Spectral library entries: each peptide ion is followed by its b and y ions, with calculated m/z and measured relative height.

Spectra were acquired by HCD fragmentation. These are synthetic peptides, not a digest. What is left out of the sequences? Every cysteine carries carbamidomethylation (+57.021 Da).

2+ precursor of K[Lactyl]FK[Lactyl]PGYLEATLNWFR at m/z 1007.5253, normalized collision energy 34
175.119 ... 28.2 (y1)
348.192 ... 14.3 (b2)
548.308 ... 38.5 (b3)
907.467 ... 15.2 (y14²⁺)
907.478 ... 15.2 (y7)
1036.521 ... 21.7 (y8)
1149.605 ... 14.2 (y9)
1312.668 ... 5.1 (y10)
1369.690 ... 11.9 (y11)
1466.743 ... 100.0 (y12)

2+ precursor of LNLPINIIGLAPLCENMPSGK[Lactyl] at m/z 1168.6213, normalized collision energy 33
228.134 ... 74.1 (b2)
341.218 ... 38.6 (b3)
438.271 ... 100.0 (b4)
551.355 ... 45.5 (b5)
778.482 ... 22.3 (b7)

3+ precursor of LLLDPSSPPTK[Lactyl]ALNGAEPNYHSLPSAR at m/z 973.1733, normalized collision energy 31
175.119 ... 22.8 (y1)
227.175 ... 100.0 (b2)
246.156 ... 3.4 (y2)
272.166 ... 8.6 (y5²⁺)
333.188 ... 1.0 (y3)
340.259 ... 11.2 (b3)
384.212 ... 6.2 (y7²⁺)
430.241 ... 37.3 (y4)
455.286 ... 24.1 (b4)
465.743 ... 0.6 (y8²⁺)
543.325 ... 11.7 (y5)
552.339 ... 2.7 (b5)
571.291 ... 25.0 (y10²⁺)
611.340 ... 3.7 (b11²⁺)
630.357 ... 22.2 (y6)
635.812 ... 1.8 (y11²⁺)
639.371 ... 1.5 (b6)
646.858 ... 0.6 (b12²⁺)
699.842 ... 14.9 (y13²⁺)
726.403 ... 16.2 (b7)
767.416 ... 25.7 (y7)
848.924 ... 0.9 (y16²⁺)
920.509 ... 2.7 (b9)
930.479 ... 7.8 (y8)
1021.556 ... 0.7 (b10)
1044.522 ... 8.1 (y9)
1076.052 ... 0.6 (b20²⁺)
1141.575 ... 33.6 (y10)
1144.582 ... 0.5 (b21²⁺)
1221.672 ... 1.3 (b11)
1244.640 ... 4.7 (b23²⁺)
1270.617 ... 11.2 (y11)
1292.710 ... 2.5 (b12)
1341.655 ... 2.7 (y12)
1398.676 ... 20.8 (y13)
1405.794 ... 1.0 (b13)

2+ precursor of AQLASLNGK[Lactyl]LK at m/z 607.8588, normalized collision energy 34
147.113 ... 10.4 (y1)
200.103 ... 100.0 (b2)
260.197 ... 5.8 (y2)
313.187 ... 24.4 (b3)
384.224 ... 3.0 (b4)
460.313 ... 5.3 (y3)
471.256 ... 1.2 (b5)
478.264 ... 0.8 (b9²⁺)
517.334 ... 13.8 (y4)
631.377 ... 23.9 (y5)
744.461 ... 15.9 (y6)
831.493 ... 56.4 (y7)
902.531 ... 70.2 (y8)
955.521 ... 1.0 (b9)
1015.615 ... 64.6 (y9)

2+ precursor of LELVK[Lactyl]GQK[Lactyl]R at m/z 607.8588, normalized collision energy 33
175.119 ... 22.6 (y1)
243.134 ... 78.3 (b2)
356.218 ... 29.7 (b3)
375.235 ... 6.6 (y2)
380.719 ... 15.8 (y5²⁺)
430.253 ... 6.8 (y6²⁺)
455.286 ... 3.0 (b4)
486.795 ... 1.6 (y7²⁺)
503.294 ... 7.4 (y3)
560.315 ... 81.1 (y4)
760.431 ... 100.0 (y5)
859.500 ... 47.6 (y6)
972.584 ... 45.2 (y7)
1101.626 ... 9.3 (y8)